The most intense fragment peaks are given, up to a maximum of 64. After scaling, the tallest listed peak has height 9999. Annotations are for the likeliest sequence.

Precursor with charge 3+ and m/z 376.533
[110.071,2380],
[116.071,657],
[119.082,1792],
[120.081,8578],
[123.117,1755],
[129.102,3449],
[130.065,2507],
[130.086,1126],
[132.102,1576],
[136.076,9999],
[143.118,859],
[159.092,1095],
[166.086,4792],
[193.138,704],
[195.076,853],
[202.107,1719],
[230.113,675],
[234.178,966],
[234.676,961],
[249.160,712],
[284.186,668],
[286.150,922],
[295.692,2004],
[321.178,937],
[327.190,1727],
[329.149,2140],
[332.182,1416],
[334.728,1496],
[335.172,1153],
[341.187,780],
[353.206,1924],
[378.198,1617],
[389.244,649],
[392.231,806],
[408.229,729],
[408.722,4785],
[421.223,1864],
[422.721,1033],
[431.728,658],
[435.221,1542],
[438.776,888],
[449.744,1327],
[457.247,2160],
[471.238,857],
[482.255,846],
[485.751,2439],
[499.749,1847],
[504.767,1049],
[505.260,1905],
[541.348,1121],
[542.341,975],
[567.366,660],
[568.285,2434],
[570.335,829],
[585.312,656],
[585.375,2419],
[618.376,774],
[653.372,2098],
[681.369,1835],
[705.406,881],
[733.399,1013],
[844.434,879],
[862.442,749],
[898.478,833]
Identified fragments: imm F at 120.081; imm Y at 136.076; y1 at 166.086; b2 at 230.113; y2 at 329.149; b6-NH3 2+ at 335.172; y6 2+ at 392.231; y7 2+ at 449.744; y8-H2O 2+ at 504.767; y8-NH3 2+ at 505.260; y4 at 570.335; y7 at 898.478
Assignment: TQDGRKIYF (prob. 99%)
Mods: none
Calculated monoisotopic mass: 1126.5771 Da
Source protein: Adipocyte plasma membrane-associated protein (APMAP, Q9HDC9)
Order not shown by the fragments: T1-Q2, G4-R5, K6-I7

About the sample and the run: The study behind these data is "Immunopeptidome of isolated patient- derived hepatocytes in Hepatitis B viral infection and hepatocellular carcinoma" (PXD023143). The analysed material came from Homo sapiens. Experimental condition: extract: HLA-I bound peptides (immunoprecipitation). Protease digestion: not performed. MS2 spectra: HCD, acquired on Orbitrap Fusion Lumos.